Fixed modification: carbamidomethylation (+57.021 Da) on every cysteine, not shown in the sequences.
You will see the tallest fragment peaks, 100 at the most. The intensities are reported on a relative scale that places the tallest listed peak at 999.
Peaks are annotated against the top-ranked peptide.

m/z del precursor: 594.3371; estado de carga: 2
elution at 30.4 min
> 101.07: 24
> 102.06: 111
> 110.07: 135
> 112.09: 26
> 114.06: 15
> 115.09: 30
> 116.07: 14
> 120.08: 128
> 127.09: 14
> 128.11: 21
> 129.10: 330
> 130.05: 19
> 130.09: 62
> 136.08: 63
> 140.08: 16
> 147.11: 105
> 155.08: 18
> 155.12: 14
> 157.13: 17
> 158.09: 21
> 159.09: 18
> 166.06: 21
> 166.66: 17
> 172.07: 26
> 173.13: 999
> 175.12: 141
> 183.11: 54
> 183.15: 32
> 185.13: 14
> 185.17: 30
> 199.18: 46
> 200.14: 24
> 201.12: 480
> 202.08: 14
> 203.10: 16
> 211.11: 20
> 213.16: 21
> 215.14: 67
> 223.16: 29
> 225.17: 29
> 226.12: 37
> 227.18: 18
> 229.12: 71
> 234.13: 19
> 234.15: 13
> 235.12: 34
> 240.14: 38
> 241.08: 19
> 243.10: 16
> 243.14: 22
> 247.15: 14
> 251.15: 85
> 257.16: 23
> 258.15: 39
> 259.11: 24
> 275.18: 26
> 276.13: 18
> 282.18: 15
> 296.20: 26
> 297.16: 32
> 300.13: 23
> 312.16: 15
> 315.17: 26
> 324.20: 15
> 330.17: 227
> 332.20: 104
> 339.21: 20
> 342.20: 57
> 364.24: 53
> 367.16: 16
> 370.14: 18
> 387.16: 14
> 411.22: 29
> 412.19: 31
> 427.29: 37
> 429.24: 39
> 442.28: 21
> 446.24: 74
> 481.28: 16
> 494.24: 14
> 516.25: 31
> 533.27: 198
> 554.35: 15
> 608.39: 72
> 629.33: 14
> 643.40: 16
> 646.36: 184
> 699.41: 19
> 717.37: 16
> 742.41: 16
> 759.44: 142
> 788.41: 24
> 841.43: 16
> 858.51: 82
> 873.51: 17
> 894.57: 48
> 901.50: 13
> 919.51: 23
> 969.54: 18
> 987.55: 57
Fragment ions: {"147.11": "y1", "275.18": "y2", "332.20": "y3", "446.24": "y4", "533.27": "y5", "646.36": "y6", "759.44": "y7", "858.51": "y8", "987.55": "y9", "201.12": "b2", "330.17": "b3", "429.24": "b4", "129.10": "y1-H2O", "130.09": "y1-NH3", "257.16": "y2-H2O", "258.15": "y2-NH3", "315.17": "y3-NH3", "516.25": "y5-NH3", "629.33": "y6-NH3", "742.41": "y7-NH3", "969.54": "y9-H2O", "183.11": "b2-H2O", "312.16": "b3-H2O", "411.22": "b4-H2O", "173.13": "a2", "172.07": "NG internal", "185.17": "VL-CO internal", "199.18": "LL-CO internal", "202.08": "SN internal", "211.11": "EV-H2O internal", "213.16": "VL internal", "215.14": "LE-CO internal", "227.18": "LL internal", "229.12": "EV internal", "243.14": "LE internal", "259.11": "SNG internal", "300.13": "NGQ internal", "324.20": "LEV-H2O internal", "342.20": "LEV internal", "387.16": "SNGQ internal", "101.07": "Q immonium", "102.06": "E immonium"}
Candidate sequences:
#1 SLEVLLSNGQK: 99%
Formula: C51H90N14O18
Error: +3.3 ppm
Share of listed intensity explained: 69%
Bonds covered: 9 of 10
Species: Homo sapiens
Neutral mass: 1186.660 Da
Order not fixed by the main ion series: S1-L2

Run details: Sample: Homo sapiens. Sample conditions: clinical group: histologically normal; time: adult; material: B cells; extract: basic reversed-phase peptide fractionation; method: basic reversed-phase fractionation, LTQ Orbitrap Velos; fraction: 11. The spectra were recorded with HCD fragmentation.